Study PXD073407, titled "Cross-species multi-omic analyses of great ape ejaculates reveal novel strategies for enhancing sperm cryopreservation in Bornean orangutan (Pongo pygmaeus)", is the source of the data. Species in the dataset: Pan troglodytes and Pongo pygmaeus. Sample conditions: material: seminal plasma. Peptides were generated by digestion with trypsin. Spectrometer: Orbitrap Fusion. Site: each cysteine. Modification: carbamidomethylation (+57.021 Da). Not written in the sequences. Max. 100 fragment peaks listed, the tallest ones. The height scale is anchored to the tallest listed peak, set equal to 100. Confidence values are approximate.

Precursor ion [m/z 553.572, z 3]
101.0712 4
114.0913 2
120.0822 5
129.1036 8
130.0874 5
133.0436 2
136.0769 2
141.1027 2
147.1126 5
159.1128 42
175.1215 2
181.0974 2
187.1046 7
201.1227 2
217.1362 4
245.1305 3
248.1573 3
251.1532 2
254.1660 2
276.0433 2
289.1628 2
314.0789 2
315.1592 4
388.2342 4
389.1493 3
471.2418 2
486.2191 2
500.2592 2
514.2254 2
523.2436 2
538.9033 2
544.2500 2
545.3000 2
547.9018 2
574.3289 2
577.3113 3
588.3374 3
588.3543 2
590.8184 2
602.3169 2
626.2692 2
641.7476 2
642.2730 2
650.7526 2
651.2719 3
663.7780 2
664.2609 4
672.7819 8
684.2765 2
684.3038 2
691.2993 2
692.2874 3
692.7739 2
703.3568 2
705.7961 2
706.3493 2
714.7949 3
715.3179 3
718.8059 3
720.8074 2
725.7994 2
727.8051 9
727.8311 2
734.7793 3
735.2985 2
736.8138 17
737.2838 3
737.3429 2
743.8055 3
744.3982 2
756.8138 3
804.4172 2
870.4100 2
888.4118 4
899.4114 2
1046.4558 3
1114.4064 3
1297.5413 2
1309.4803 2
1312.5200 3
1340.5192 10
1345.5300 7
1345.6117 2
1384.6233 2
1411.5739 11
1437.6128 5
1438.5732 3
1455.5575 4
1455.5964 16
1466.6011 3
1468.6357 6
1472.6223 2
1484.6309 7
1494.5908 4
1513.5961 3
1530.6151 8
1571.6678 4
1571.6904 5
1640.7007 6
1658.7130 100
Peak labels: none made
ID: unknown
Measured neutral mass: 1657.694 Da